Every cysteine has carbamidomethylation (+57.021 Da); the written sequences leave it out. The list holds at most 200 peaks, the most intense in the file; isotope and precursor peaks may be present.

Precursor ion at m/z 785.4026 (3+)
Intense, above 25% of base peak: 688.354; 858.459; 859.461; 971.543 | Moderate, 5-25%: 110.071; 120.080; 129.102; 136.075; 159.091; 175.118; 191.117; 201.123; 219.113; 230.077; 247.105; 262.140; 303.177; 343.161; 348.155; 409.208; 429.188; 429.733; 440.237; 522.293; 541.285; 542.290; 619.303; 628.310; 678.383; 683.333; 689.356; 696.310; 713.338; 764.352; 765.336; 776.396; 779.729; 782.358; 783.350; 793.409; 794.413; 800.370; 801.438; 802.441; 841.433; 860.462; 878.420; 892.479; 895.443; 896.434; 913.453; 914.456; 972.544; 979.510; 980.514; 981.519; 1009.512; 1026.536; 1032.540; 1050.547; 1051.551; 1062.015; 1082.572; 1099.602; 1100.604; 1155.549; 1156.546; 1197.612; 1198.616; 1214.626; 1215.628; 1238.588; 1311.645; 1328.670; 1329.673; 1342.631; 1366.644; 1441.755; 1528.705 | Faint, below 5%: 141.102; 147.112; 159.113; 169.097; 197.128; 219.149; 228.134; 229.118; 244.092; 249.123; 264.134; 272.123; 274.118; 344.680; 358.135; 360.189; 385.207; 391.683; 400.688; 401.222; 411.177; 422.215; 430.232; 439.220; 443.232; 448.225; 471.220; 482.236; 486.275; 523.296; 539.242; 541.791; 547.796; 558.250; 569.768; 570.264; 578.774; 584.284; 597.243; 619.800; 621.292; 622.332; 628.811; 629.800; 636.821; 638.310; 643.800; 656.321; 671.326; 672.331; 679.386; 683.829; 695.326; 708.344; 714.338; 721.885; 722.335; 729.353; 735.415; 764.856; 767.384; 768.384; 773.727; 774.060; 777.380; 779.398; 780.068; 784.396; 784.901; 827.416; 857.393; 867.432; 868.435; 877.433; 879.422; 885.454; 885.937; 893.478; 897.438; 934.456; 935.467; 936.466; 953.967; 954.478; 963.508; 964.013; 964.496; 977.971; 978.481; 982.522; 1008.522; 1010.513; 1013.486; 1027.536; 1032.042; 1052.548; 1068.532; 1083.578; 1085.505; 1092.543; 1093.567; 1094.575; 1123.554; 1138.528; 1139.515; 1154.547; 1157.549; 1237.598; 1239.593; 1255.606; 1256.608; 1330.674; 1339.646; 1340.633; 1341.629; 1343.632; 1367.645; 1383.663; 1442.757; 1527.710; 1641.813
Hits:
1. QYHGAGVSILNDQIGLFTHQR, confident
Mods: none
Elemental formula: C104H160N32O31
Error: -2.9 ppm
Explained intensity: 60%
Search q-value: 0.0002
Precursor neutral mass: 2353.186 Da
Order not shown by the fragments: Q1-Y2, G4-V7
Peak labels:
- y7, 858.459
- y7 13C, 859.461
- y8, 971.543
- y5, 688.354
- b9-H2O, 895.443
- y4, 541.285
- imm. F, 120.080
- y11, 1328.670
- b9, 913.453
- b8, 800.370
- y8 13C, 972.544
- y10-NH3, 1197.612
- b8-H2O, 782.358
- b10, 1026.536
- y10, 1214.626
- y11 13C, 1329.673
- y6, 801.438
- y9, 1099.602
- y9-NH3, 1082.572
- b7, 713.338
- b9-NH3, 896.434
- y3, 440.237
- imm. Y, 136.075
- y5 13C, 689.356
- imm. H, 110.071
- y7 2+, 429.733
- y19 2+ 13C, 1032.540
- y10 13C, 1215.628
- b3, 429.188
- b7-NH3, 696.310
- precursor-NH3 3+, 779.729
- y4-H2O 2+, 262.140
- y1, 175.118
- y2, 303.177
- b12 2+, 628.310
- b12-NH3, 1238.588
- internal LND, 343.161
- b13-NH3, 1366.644
- y12, 1441.755
- b13-H2O 2+, 683.333
- internal SI, 201.123
- y10-NH3 13C, 1198.616
- y9 13C, 1100.604
- y7-NH3, 841.433
- y7 13C2, 860.462
- b10-NH3, 1009.512
- y6 13C, 802.441
- b9 13C, 914.456
- y4 13C, 542.290
- b12-H2O 2+, 619.303
- internal ND, 230.077
- y11-NH3, 1311.645
- precursor-NH3 3+ 13C, 780.068
- b12, 1255.606
- internal NDQ, 358.135
- y9-NH3 13C, 1083.578
- b13, 1383.663
- y8 2+, 486.275
- y5 2+, 344.680
- b10 13C, 1027.536
- precursor-H2O 3+, 779.398
- y19 2+, 1032.042
- b8-H2O 2+, 391.683
- internal LN, 228.134
- b12-H2O, 1237.598
- internal LNDQ, 471.220
- b12-H2O 2+ 13C, 619.800
- internal DQ, 244.092
- b9-H2O 2+, 448.225
- y5-NH3, 671.326
- y7 2+ 13C, 430.232
- b3-H2O, 411.177
- y18 2+ 13C, 964.013
- b12 2+ 13C, 628.811
- internal FT, 249.123
- y12 13C, 1442.757
- a2, 264.134
- y11 13C2, 1330.674
- b12 13C, 1256.608
- y11-NH3 2+, 656.321
- b10-NH3 13C, 1010.513
- b6-NH3, 597.243
- b2-H2O, 274.118
- b10-H2O, 1008.522
- b12-NH3 13C, 1239.593
- b13-H2O 2+ 13C, 683.829
- b9-NH3 13C, 897.438
- y18 2+, 963.508
- a9, 885.454
- b8 2+, 400.688
- b7-H2O, 695.326
- b13-NH3 13C, 1367.645
- b11-NH3, 1123.554
- b7 13C, 714.338
- y5-NH3 13C, 672.331
- y6 2+, 401.222

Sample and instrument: The analysed material came from Prevotella intermedia ATCC 25611 = DSM 20706. Cells lysed and fractionated; SDS-PAGE into 12 gel segments, in-gel trypsin digestion; Dionex UHPLC with Orbitrap Fusion Lumos, FAIMS, HCD/CID/ETD/EThcD. Recorded for this sample: strain: ATCC 25611. Digestion of the proteins employed trypsin. The mass spectrometer used for acquisition was Orbitrap Fusion Lumos.